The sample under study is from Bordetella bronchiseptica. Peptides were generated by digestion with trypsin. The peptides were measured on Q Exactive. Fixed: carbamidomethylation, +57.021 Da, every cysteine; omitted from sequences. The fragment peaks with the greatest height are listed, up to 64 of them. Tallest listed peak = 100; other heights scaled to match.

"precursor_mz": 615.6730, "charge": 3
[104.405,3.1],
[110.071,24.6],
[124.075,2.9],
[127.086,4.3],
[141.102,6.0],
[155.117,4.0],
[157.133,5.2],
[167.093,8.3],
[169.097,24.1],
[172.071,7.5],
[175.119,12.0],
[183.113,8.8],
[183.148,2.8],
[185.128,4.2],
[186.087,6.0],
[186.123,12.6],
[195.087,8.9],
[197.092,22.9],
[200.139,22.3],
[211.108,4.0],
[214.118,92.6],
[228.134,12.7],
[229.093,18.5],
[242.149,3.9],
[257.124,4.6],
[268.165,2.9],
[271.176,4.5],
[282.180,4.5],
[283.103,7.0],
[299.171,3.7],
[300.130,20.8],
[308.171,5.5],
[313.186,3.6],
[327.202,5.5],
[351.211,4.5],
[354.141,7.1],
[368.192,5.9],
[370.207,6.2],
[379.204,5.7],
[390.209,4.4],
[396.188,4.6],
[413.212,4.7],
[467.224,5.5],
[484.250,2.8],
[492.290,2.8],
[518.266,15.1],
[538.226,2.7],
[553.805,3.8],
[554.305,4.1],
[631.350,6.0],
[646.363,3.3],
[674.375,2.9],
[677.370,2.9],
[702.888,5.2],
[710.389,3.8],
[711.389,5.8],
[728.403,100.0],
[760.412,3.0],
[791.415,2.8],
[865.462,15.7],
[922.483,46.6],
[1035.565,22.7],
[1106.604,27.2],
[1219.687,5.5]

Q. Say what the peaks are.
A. y(8) 728.403; b(2) 214.118; y(10) 922.483; y(12) 1106.604; H immonium 110.071; b(2)-17 197.092; y(11) 1035.565; int NI-28 200.139; int NGGA 300.130; int NGG 229.093; y(9) 865.462; y(6) 518.266; int NI 228.134; a(2) 186.123; y(1) 175.119; int GH 195.087; int GH-28 167.093; int NG 172.071; int GGA 186.087; y(7) 631.350; y(13) 1219.687; b(3) 327.202; int LGH 308.171; y(16)(2+) 702.888; int AI-28 157.133; y(4) 390.209; int AI 185.128; y(12)(2+) iso1 554.305; int GAI 242.149; y(12)(2+) 553.805; y(8)-18 710.389; int GGAI 299.171; int GAIA 313.186; int PLG 268.165; y(15)(2+) 674.375

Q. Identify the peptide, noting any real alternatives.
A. VNINGGAIALGHPLGASGAR (confidence 0.99)

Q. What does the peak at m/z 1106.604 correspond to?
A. The annotation at m/z 1106.604 is y(12), which stands for the last 12 residues (ALGHPLGASGAR), charge 1+.

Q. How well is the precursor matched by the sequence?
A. Referenced to the computed m/z of 615.6745, the error is -2.4 ppm.

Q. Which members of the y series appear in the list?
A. y1, y4, y6, y7, y8, y9, y10, y11, y12, y13, y15 and y16.

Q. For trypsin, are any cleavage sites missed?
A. No missed sites.